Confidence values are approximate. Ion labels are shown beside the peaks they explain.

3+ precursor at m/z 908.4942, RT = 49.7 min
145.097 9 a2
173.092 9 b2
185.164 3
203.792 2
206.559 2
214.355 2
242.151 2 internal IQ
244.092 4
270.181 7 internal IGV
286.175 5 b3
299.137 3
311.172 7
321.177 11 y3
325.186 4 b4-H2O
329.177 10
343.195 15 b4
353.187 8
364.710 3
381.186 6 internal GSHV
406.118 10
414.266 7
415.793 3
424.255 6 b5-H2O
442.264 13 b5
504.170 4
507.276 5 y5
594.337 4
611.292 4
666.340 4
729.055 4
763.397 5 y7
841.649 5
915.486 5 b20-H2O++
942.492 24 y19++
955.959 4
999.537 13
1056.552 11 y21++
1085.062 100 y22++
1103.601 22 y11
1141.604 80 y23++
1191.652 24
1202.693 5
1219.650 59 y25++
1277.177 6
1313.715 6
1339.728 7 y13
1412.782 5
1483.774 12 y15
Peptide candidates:
  TAIGVLGDLADTLGSHVGGLIQQSVSSK 99%
Mods: none | Mass error: +3.9 ppm | Bond coverage: 13 of 27 | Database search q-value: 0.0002 | Measured neutral mass: 2722.461 Da

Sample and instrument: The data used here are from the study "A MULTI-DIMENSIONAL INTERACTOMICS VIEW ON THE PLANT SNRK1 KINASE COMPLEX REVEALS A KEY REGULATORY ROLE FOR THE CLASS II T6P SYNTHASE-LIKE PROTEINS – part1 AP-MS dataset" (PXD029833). The origin of the sample is Arabidopsis thaliana. Proteolytic enzyme: trypsin.